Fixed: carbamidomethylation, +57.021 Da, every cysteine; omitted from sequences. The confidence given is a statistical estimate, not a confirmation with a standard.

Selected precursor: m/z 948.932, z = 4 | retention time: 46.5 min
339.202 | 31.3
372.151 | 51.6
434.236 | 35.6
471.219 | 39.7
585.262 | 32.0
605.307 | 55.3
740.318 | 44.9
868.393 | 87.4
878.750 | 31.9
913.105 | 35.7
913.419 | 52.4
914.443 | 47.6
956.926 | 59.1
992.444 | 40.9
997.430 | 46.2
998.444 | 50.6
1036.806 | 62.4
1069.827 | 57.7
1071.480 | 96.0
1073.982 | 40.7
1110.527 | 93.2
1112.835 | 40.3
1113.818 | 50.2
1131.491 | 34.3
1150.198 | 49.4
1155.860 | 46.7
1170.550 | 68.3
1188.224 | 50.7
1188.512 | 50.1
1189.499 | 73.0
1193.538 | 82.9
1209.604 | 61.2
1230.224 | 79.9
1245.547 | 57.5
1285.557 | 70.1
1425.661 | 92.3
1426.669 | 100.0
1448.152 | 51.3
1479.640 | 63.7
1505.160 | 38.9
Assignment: NVNQEVVDFEKLDDYASAFQGHDVGFCCLGTTR at M+1
Conf.: 0.90
Calculated mass: 3790.6992 Da
Source protein: Protein HTATIP2 (HTATIP2, Q9BUP3)
Measured neutral mass: 3791.699 Da (M+1 peak)
Stretches of unproven order: N1-V2, N3-Q4, D8-K11, L12-D13, A18-Q20, G21-H22, G25-L29, G30-R33
Ions assigned: 372.151 is internal NQE | 434.236 is y4 | 471.219 is internal VNQE | 585.262 is b5 | 740.318 is y13++ | 913.419 is y16++ | 956.926 is y17++ | 992.444 is y18++ | 997.430 is y8-NH3 | 1036.806 is y27+++ | 1069.827 is y28+++ | 1071.480 is y9 | 1073.982 is y19++ | 1112.835 is y29+++ | 1131.491 is y20++ | 1170.550 is y10 | 1193.538 is y31+++ | 1245.547 is y22++ | 1285.557 is y11 | 1479.640 is y13 | 1505.160 is y26++

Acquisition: Organism: Homo sapiens. The sample: run type: fraction series; strain: MHCC97H; material: cells; health: hepatocellular carcinoma; method: Q Exactive, data-dependent LC-MS/MS; fraction: fraction 9. Frag. method: HCD.